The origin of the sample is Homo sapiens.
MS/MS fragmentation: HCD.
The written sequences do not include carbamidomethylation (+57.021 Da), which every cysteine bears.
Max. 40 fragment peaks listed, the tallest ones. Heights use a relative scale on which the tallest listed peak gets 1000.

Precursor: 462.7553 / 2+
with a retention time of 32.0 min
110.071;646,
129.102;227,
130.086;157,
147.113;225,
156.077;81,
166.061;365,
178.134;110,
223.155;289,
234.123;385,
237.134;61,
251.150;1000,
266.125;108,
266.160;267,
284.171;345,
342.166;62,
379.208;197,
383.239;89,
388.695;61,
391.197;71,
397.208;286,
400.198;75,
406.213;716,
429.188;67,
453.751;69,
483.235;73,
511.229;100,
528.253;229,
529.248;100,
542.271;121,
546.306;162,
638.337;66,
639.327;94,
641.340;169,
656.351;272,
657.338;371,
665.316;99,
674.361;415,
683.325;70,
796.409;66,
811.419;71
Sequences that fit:
1) LHQYVHK 99%
Modified residues: none
Error: -1.8 ppm
Matched intensity: 73%
Bond coverage: 6 of 6
Organism: Homo sapiens
Precursor neutral mass: 923.496 Da
Residues the ladder does not order: none
Annotated peaks:
immonium H: 110.071
y1-H2O: 129.102
y1-NH3: 130.086
y1: 147.113
a2: 223.155
VH internal: 237.134
b2: 251.150
HQ internal: 266.125
y2-H2O: 266.160
y2: 284.171
b3: 379.208
y3: 383.239
QYV internal: 391.197
YVH internal: 400.198
y6^2: 406.213
HQY internal: 429.188
p-H2O^2: 453.751
HQYV internal: 528.253
b4: 542.271
y4: 546.306
b5: 641.340
y5-NH3: 657.338
y5: 674.361
y6: 811.419